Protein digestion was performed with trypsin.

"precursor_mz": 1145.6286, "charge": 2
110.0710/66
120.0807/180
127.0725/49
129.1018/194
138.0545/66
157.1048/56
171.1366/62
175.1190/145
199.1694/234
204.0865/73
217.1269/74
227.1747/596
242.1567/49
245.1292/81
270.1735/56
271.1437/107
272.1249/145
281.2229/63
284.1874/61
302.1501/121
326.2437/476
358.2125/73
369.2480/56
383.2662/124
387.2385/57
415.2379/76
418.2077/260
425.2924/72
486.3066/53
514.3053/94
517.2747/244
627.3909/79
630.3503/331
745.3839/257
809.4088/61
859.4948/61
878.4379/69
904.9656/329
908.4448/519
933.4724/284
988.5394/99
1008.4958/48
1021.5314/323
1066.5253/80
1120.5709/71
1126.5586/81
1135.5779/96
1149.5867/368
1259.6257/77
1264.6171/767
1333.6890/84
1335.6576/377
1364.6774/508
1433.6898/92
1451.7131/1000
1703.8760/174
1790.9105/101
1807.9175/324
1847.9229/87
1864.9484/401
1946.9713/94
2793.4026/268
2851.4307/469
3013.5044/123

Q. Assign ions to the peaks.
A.
m/z 175.1190: y1+
m/z 418.2077: y3+
m/z 517.2747: y4+
m/z 630.3503: y5+
m/z 745.3839: y6+
m/z 908.4448: y7+
m/z 1021.5314: y8+
m/z 1149.5867: y9+
m/z 1364.6774: y11+
m/z 1451.7131: y12+
m/z 904.9656: y15++
m/z 933.4724: y16++
m/z 227.1747: b2+
m/z 326.2437: b3+
m/z 1259.6257: y10-H2O+
m/z 1433.6898: y12-H2O+
m/z 1790.9105: y15-H2O+
m/z 1847.9229: y16-H2O+
m/z 1946.9713: y17-H2O+
m/z 245.1292: int(PF)
m/z 302.1501: int(GPF)
m/z 358.2125: int(PFL)
m/z 369.2480: int(LVVG)
m/z 120.0807: imm. F

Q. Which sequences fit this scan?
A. LLVVGPFLSSQQIYDIVNER
How sure: high, 99%

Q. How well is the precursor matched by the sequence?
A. Using the theoretical m/z of 1145.6257, one obtains an error of +2.5 ppm.

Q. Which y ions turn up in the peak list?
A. y1, y3, y4, y5, y6, y7, y8, y9, y11, y12, y15 and y16.